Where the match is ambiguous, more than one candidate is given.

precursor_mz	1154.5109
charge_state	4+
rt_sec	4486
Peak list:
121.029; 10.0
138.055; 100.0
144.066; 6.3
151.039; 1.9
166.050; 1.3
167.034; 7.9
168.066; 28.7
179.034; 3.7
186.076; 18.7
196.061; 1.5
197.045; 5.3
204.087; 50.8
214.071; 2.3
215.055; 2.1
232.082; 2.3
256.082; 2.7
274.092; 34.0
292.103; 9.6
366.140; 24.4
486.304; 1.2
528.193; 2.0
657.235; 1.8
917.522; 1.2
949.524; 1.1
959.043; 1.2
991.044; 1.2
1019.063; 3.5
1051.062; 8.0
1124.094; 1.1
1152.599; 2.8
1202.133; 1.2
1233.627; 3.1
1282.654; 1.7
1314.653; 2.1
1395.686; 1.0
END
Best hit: none found

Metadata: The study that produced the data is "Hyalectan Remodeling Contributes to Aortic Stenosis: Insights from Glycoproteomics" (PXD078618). The sample is from Homo sapiens. The sample: material: aortic valve leaflet; extract: guanidine HCl extract, glycopeptide enriched (HILIC-Z); multiplexed groups: control valve, noncalcified and calcified regions of diseased valve, pooled reference. The protease here was trypsin. The spectra come from Orbitrap Ascend, and fragmentation was by HCD.